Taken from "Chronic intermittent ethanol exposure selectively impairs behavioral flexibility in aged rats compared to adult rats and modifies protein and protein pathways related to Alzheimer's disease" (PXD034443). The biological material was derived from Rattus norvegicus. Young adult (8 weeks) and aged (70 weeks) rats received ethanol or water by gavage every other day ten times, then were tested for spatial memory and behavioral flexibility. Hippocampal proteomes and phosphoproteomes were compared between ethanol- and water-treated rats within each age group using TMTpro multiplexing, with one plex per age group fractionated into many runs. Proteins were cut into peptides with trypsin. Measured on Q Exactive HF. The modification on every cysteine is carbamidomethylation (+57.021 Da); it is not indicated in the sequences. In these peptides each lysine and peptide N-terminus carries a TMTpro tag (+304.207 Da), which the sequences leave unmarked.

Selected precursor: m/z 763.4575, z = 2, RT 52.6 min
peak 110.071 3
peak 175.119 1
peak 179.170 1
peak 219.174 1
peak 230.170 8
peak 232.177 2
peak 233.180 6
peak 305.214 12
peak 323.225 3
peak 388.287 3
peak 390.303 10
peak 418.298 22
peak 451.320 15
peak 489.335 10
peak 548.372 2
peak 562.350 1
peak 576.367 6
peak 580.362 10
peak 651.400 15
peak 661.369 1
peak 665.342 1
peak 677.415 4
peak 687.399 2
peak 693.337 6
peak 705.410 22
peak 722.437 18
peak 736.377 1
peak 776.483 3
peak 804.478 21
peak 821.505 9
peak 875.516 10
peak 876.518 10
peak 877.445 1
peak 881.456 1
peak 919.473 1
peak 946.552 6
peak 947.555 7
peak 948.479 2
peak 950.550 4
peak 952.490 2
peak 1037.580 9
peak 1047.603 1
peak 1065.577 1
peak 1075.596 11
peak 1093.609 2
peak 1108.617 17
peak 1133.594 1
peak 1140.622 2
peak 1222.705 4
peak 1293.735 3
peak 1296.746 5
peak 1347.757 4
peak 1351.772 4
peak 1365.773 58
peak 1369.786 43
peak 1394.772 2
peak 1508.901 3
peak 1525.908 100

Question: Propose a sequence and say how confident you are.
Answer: IASEVAAEK, 99%

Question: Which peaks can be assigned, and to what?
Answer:
- y1 +K, 451.320
- y2 +E, 580.362
- y3 +A, 651.400
- y4 +A, 722.437
- y5 +V, 821.505
- y6 +E, 950.550
- y7 +S, 1037.580
- y8 +A, 1108.617
- b1 +I, 418.298
- b2 +A, 489.335
- b3 +S, 576.367
- b4 +E, 705.410
- b5 +V, 804.478
- b6 +A, 875.516
- b7 +A, 946.552
- b8 +E, 1075.596
- y2-H2O, 562.350
- b4-H2O, 687.399
- a1, 390.303
- a3, 548.372
- a4, 677.415
- a5, 776.483
- a8, 1047.603
- parent, 1525.908
- cleaved tag, 305.214
- b6+i, 876.518

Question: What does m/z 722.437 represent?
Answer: The signal at m/z 722.437 corresponds to y4, namely the last 4 residues (AAEK), charge 1+.